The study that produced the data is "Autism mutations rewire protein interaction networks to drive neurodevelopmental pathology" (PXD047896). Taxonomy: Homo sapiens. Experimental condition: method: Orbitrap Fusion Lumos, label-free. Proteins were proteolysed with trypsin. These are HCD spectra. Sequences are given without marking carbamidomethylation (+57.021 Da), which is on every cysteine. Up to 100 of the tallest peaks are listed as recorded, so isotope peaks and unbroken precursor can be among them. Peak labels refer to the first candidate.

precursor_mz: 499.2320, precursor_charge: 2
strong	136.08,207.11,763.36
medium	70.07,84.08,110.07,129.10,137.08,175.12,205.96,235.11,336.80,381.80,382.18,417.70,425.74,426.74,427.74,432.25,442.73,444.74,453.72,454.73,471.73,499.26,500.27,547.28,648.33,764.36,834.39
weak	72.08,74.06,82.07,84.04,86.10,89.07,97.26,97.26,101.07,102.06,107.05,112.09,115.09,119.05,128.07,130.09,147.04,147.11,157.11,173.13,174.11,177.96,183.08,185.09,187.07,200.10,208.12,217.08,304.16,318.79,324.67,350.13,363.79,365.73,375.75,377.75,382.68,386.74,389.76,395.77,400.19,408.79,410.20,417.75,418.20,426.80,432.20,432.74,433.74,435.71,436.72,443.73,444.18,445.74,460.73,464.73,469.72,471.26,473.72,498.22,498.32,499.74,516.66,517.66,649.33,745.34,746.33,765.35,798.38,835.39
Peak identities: 84.04 immonium E-H2O, 84.08 immonium K-NH3, 102.06 immonium E, 112.09 immonium R-NH3, 136.08 immonium Y, 137.08 immonium Y isotope, 157.11 y1-H2O, 175.12 y1, 187.07 int(AD), 207.11 a2, 208.12 a2 isotope, 217.08 int(SE), 235.11 b2, 304.16 y2, 324.67 y5++, 350.13 b3, 382.18 y6++, 382.68 y6++ isotope, 417.70 y7++, 418.20 y7++ isotope, 648.33 y5, 649.33 y5 isotope, 745.34 y6-H2O, 746.33 y6-NH3, 763.36 y6, 764.36 y6 isotope, 834.39 y7, 835.39 y7 isotope
Candidate peptides:
1. YADEKSER [90%]
Chemical formula: C41H64N12O17
Calculated mass: 996.4512 Da
Mass error: -1.8 ppm
Matched intensity: 50%
Cleavages seen: 5 of 7
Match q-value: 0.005
Source protein: A-kinase anchor protein 6 (AKAP6, Q13023)
Residues: 736-743
Observed mass: 996.449 Da
Order taken from the database: E4-S6